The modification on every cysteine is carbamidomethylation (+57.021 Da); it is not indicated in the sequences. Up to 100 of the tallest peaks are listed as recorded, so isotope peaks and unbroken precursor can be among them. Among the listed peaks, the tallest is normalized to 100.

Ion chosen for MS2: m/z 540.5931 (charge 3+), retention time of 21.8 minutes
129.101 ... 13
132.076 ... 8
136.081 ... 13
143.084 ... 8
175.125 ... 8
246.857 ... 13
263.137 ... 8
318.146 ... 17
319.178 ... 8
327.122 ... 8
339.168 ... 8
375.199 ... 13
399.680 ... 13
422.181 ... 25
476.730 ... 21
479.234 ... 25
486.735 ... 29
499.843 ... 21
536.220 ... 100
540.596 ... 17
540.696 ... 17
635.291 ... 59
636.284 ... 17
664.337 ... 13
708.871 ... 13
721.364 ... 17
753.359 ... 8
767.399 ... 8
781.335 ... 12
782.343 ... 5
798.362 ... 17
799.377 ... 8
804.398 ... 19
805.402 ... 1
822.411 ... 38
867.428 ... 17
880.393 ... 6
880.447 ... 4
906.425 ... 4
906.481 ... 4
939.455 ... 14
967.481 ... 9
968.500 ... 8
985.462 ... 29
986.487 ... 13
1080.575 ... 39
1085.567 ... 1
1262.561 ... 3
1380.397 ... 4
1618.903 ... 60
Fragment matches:
* 129.101 = a2
* 263.137 = int YV
* 318.146 = y5^2+
* 399.680 = y6^2+
* 422.181 = y3
* 536.220 = y4
* 635.291 = y5
* 664.337 = b7
* 721.364 = b8
* 781.335 = y6-NH3
* 782.343 = y6-NH3 M+1
* 798.362 = y6
* 804.398 = b9-H2O
* 805.402 = b9-H2O M+1
* 822.411 = b9
* 967.481 = b10-H2O
* 985.462 = b10
Proposed peptide: VGDHVGVGTYVNSCR
Confidence: 90%
Competing matches: -
Mods: only the fixed ones | Source protein: Cinnamyl alcohol dehydrogenase (CEY00_Acc15491, A0A2R6QMY2) | Organism: Actinidia chinensis | Measured neutral mass: 1618.757 Da

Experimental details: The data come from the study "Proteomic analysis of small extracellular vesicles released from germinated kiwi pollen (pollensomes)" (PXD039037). This one is from Actinidia chinensis. Extracellular vesicles (pollensomes) were isolated from the medium of kiwi pollen germinated in vitro and profiled by proteomics. The aim was to characterise the vesicle proteome and its markers such as ALIX homolog. Sample details: material: extracellular vesicles from pollen; treatment: germinated pollen; medium: germination medium (10% sucrose, boric acid, calcium nitrate). Digestion of the proteins employed trypsin. Tandem mass spectra were obtained on TripleTOF 6600.